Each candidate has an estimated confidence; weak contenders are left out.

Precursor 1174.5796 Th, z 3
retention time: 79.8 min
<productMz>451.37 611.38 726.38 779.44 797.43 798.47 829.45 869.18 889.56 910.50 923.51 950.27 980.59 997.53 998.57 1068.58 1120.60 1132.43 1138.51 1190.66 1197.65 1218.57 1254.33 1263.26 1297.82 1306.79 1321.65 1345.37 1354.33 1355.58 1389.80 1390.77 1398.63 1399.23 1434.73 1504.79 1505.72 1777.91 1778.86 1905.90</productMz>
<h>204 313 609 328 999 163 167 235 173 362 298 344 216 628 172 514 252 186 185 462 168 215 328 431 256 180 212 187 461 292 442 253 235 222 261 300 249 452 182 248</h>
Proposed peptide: [TMTpro]-AAFGQGSGPIMLDEVQC[Carbamidomethyl]TGTEASLADC[Carbamidomethyl]K[TMTpro]
Certainty: very high, 99%
Calculated mass: 3520.7133 Da
Explained intensity: 79%
Protein match: Galectin-3-binding protein (LGALS3BP, Q08380)
Position in protein: 77-104
Organism: Homo sapiens
Observed mass: 3520.717 Da
Stretches of unproven order: A1-Q5, G6-S7, P9-I10, D13-V15, C17-T18, G19-T20
Annotation: 797.43 = y4; 997.53 = y6; 726.38 = y3; 1068.58 = y7; 1190.66 = b10; 1354.33 = b24-H2O(2+); 1777.91 = b15; 1389.80 = b25-H2O(2+); 1263.26 = b22(2+); 910.50 = y5; 779.44 = b5; 1254.33 = b22-H2O(2+); 611.38 = y2; 923.51 = b7; 1355.58 = y10; 1434.73 = b12; 1297.82 = b23-H2O(2+); 1905.90 = b16; 1398.63 = b25(2+); 980.59 = b8; 1218.57 = b21-H2O(2+); 1321.65 = b11; 451.37 = y1; 1778.86 = b15 isotope; 1306.79 = b23(2+); 889.56 = b15(2+); 998.57 = y6 isotope; 1197.65 = y8; 798.47 = y4 isotope

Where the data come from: In terms of species, the sample is from Homo sapiens. Conditions of this sample: material: retina (macular punch inferior to fovea); mixed in multiplex: post-mortem interval 12 h and 18 h, 7 donors; fraction: high pH fraction 23% acetonitrile. For digestion, trypsin was used. The spectra come from Orbitrap Eclipse, and fragmentation was by CID. Fragment m/z values are accurate only to about 0.5.